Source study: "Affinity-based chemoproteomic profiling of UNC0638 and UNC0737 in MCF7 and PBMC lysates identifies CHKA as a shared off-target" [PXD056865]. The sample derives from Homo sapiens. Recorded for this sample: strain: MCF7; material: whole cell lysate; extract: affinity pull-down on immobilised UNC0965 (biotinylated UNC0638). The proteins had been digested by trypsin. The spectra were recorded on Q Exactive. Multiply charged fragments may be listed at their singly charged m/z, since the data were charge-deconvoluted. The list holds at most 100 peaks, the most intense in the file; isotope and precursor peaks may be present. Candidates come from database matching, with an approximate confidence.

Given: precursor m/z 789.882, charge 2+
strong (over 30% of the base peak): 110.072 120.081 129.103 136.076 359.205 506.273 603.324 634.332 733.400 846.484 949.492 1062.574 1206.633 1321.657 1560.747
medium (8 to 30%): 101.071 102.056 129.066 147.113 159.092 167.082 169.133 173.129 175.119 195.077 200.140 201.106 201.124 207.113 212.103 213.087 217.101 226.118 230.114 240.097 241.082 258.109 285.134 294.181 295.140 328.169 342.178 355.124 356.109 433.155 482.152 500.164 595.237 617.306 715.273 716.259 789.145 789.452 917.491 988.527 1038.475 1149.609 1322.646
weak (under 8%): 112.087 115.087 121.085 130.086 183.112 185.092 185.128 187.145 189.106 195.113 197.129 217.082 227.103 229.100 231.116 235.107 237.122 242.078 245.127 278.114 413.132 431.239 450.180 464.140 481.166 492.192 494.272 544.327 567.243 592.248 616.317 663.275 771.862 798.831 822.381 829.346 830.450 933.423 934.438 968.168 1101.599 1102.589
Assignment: QEDGSLCLVQFPSR 99%
PTMs: none; Formula: C67H107N19O23S; Share of listed intensity explained: 53%; Bond coverage: 11 of 13; Protein: Signal recognition particle 19 kDa protein (SRP19, P09132); Protein positions: 88-101; Order taken from the database: Q1-E2, P12-S13
Assignments:
ion	m/z
y8	949.49
y5	634.33
y3	359.21
imm(F)	120.08
y6	733.40
y9	1062.57
y7	846.48
y11	1206.63
y12	1321.66
y4	506.27
y1	175.12
b2-NH3	241.08
a2	230.11
y10	1149.61
b7-NH3	716.26
y3-NH3	342.18
a1	101.07
b5-NH3	500.16
b3-H2O	355.12
internal SL	201.12
b2	258.11
internal SL-CO	173.13
b2-H2O	240.10
internal LC	217.10
y5-NH3	617.31
b3-NH3	356.11
internal PS-H2O	167.08
imm(E)	102.06
b7-H2O	715.27
y2-NH3	245.13
internal LC-CO	189.11
b4-NH3	413.13
imm(F) iso1	121.09
a2 iso1	231.12
imm(R-NH3)	112.09
internal PS	185.09
b8-NH3	829.35
y5-H2O	616.32
internal SL-H2O	183.11